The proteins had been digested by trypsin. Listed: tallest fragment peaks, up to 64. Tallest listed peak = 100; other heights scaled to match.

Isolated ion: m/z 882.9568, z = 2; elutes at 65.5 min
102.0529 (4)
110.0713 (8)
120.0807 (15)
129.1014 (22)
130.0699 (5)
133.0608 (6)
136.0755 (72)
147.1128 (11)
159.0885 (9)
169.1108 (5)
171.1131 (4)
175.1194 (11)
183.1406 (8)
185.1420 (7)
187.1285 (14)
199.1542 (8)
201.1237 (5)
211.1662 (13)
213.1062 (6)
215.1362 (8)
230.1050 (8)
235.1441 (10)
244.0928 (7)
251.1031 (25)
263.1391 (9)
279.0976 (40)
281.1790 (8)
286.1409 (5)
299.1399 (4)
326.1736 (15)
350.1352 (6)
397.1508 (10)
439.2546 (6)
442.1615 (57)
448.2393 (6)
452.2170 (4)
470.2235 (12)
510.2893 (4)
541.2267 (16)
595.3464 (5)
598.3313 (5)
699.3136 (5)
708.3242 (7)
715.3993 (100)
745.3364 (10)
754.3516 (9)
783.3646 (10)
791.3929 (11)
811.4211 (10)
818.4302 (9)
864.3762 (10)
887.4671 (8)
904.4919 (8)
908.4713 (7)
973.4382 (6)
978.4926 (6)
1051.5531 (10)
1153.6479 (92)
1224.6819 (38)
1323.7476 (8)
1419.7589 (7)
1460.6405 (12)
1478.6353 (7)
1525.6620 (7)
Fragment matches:
* 147.1128 = y1 +K
* 448.2393 = y4 +SDV
* 715.3993 = y7 +PGL
* 1153.6479 = y11
* 1224.6819 = y12 +A
* 1323.7476 = y13 +V
* 279.0976 = b2 +DY
* 442.1615 = b3 +Y
* 541.2267 = b4 +V
* 129.1014 = y1-H2O
* 251.1031 = a2
* 171.1131 = internal-VA
* 201.1237 = internal-LS
* 235.1441 = internal-YV-CO
* 263.1391 = internal-YV
* 326.1736 = internal-PDL
* 439.2546 = internal-PDLL
* 470.2235 = internal-PGLSD
* 136.0755 = imm(Y)
Candidate: DYYVAPDLLPGLSDVK
Reliability: 90%
Modifications: none; Error: +0.5 ppm; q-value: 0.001; Stretches of unproven order: D1-Y2, P6-L9, P10-L12, S13-V15